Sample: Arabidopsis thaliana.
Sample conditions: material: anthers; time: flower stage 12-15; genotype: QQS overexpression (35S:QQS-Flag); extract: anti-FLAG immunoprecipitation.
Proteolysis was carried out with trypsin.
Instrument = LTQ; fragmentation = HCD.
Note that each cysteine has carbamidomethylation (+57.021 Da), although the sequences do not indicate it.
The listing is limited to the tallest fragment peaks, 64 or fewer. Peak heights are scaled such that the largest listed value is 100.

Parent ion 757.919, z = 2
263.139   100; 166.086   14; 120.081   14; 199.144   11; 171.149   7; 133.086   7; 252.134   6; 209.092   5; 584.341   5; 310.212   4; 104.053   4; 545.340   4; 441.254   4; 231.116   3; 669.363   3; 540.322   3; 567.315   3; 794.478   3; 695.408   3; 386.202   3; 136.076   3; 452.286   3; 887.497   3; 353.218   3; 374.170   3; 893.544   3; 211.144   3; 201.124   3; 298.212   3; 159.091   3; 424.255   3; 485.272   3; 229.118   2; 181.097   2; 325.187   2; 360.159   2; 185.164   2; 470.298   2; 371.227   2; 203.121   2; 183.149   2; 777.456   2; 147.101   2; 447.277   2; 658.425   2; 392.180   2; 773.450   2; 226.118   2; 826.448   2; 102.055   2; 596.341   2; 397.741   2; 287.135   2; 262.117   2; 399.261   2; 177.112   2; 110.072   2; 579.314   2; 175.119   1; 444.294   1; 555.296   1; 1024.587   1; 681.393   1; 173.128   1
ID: VVVTANPIVMVEPF
Estimated confidence: high
Not ruled out: none
Chemical formula: C71H115N15O19S | Calculated monoisotopic mass: 1513.8214 Da | Bonds covered: 12 of 13 | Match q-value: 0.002 | From protein: Glycerol-3-phosphate 2-O-acyltransferase 4 (GPAT4, Q9LMM0) | Protein's organism: Arabidopsis thaliana | Precursor neutral mass: 1513.823 Da | Termini: one end was not made by the enzyme | Residues whose order the peaks leave open: none
Marked peaks: 166.086 [y1], 263.139 [y2], 392.180 [y3], 199.144 [b2], 298.212 [b3], 399.261 [b4], 470.298 [b5], 584.341 [b6], 681.393 [b7], 794.478 [b8], 893.544 [b9], 1024.587 [b10], 374.170 [y3-H2O], 452.286 [b5-H2O], 567.315 [b6-NH3], 777.456 [b8-NH3], 171.149 [a2], 173.128 [internal VT-CO], 183.149 [internal PI-CO], 201.124 [internal VT], 203.121 [internal VM-CO], 211.144 [internal PI], 229.118 [internal VE], 231.116 [internal VM], 287.135 [internal TAN], 310.212 [internal PIV], 325.187 [internal NPI], 360.159 [internal MVE], 371.227 [internal VVTA], 386.202 [internal VTAN], 424.255 [internal NPIV], 441.254 [internal PIVM], 540.322 [internal PIVMV], 669.363 [internal PIVMVE], 102.055 [imm. E], 104.053 [imm. M], 120.081 [imm. F]